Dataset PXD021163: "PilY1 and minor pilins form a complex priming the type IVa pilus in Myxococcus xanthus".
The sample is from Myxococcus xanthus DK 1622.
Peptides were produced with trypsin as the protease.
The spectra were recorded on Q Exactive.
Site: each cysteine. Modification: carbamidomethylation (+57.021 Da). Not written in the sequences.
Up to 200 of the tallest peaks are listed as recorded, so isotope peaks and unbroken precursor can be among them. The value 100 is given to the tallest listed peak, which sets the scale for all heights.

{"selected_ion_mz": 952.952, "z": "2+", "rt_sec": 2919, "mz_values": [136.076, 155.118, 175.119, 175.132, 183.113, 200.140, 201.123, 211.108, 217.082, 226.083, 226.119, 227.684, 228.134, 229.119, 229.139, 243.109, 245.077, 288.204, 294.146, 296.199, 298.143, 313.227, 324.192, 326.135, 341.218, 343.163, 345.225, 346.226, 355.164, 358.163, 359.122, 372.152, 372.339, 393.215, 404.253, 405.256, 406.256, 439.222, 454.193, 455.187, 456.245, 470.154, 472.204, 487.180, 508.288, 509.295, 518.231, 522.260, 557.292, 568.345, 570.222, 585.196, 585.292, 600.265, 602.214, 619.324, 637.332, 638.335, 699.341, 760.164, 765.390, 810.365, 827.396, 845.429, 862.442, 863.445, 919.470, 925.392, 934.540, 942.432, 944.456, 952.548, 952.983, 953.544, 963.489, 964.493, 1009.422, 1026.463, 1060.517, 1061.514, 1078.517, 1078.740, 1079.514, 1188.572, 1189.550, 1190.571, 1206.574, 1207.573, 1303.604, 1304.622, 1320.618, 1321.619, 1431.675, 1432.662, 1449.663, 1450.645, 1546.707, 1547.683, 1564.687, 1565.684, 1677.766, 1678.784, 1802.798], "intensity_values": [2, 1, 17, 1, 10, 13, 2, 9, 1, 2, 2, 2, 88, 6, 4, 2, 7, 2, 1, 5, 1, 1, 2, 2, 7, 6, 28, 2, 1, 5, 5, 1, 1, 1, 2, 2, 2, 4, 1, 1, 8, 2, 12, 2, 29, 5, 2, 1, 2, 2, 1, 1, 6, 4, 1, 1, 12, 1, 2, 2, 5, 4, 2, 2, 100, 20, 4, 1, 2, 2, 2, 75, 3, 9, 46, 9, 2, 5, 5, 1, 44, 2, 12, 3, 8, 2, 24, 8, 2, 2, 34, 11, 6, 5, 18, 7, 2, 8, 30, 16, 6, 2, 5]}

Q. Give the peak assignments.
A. y1 +R (175.119), y2 +I (288.204), y3 +G (345.225), y4 +Y (508.288), y5 +E (637.332), y6 +Q (765.390), y7 +P (862.442), y8 +T (963.489), y9 +D (1078.517), y10 +Q (1206.574), y11 +N (1320.618), y12 +E (1449.663), y13 +D (1564.687), y14 +I (1677.766), b2 +LN (228.134), b3 +I (341.218), b4 +D (456.245), b5 +E (585.292), b7 +NQ (827.396), y5-H2O (619.324), y10-H2O (1188.572), y10-NH3 (1189.550), y11-NH3 (1303.604), b2-NH3 (211.108), b3-NH3 (324.192), b4-NH3 (439.222), b7-NH3 (810.365), b8-NH3 (925.392), a2 (200.140), a3 (313.227), a5 (557.292), internal-ID-CO (201.123), internal-DT (217.082), internal-PQ (226.119), internal-ID (229.119), internal-NQ (243.109), internal-DE (245.077), internal-NID (343.163), internal-PQE (355.164), internal-IDE (358.163), internal-DEN (359.122), internal-ENQ (372.152), internal-NIDE (472.204), internal-DENQ (487.180), imm. Y (136.076), b2 isotope (229.139), y3 isotope (346.226), y4 isotope (509.295), y5 isotope (638.335), y7 isotope (863.445), y8 isotope (964.493), y9 isotope (1079.514), y10 isotope (1207.573), y11 isotope (1321.619), y13 isotope (1565.684)

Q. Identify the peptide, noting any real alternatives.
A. LNIDENQDTPQEYGIR
ID confidence: very strong

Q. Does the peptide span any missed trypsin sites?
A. Missed cleavages: none.

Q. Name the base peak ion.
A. m/z 862.442 is identified as y7, representing the last 7 residues (PQEYGIR), charge 1+.

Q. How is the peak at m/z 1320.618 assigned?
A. It is y11 at m/z 1320.618: the last 11 residues (NQDTPQEYGIR), charge 1+.

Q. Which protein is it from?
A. Thioredoxin (trx, Q1D902), residues 60 to 75.